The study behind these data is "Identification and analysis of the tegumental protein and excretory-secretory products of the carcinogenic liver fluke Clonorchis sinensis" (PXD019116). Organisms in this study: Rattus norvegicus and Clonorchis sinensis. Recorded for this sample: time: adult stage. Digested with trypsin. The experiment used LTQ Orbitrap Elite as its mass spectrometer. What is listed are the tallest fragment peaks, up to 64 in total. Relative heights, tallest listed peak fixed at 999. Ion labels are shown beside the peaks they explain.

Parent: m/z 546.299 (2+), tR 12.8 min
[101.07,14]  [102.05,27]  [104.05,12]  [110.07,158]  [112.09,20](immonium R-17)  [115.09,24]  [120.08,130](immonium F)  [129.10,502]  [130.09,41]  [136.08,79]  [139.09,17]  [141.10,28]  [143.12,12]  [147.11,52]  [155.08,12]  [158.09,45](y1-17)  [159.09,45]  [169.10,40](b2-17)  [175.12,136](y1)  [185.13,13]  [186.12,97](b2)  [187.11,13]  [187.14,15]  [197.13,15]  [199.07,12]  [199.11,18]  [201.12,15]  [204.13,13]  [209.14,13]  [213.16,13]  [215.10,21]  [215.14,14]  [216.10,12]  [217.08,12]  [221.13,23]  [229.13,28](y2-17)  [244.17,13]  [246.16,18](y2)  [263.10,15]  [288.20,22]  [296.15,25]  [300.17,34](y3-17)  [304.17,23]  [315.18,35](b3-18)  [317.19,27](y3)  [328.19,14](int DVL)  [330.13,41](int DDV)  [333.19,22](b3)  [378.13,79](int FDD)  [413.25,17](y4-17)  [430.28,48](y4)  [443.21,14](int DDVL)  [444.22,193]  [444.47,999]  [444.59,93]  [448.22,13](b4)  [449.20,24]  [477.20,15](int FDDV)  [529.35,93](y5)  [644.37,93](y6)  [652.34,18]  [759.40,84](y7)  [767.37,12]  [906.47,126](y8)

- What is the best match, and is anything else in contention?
    GKFDDVLAAR | 0.99